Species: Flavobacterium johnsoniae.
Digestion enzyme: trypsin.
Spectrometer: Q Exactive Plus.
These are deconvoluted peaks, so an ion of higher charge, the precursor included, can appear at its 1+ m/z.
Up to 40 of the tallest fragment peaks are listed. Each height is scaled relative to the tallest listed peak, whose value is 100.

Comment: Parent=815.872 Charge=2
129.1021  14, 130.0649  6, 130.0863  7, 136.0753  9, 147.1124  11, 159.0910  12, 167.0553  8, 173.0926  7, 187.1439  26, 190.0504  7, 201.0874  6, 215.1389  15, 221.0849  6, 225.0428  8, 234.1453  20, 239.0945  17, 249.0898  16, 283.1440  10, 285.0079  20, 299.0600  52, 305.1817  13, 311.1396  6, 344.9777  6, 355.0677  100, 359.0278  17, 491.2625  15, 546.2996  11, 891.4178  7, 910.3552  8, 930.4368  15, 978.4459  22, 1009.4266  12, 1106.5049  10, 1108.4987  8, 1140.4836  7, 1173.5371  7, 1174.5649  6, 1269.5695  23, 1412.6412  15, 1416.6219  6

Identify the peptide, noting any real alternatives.
1) AEQEDKFYEWASK - 99%

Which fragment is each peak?
- y1-H2O+, 129.10
- y1-NH3+, 130.09
- Y immonium, 136.08
- y1+, 147.11
- W immonium, 159.09
- a2+, 173.09
- b2+, 201.09
- y2+, 234.15
- y3+, 305.18
- y4+, 491.26
- y7+, 930.44
- b9+, 1140.48
- y11-H2O+, 1412.64

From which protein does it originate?
Dipeptidyl-peptidase (SAMN05444388_103407, A0A1M5LBB3), residues 348 to 360.

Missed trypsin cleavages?
Cleavage did not occur after K6; the total is 1.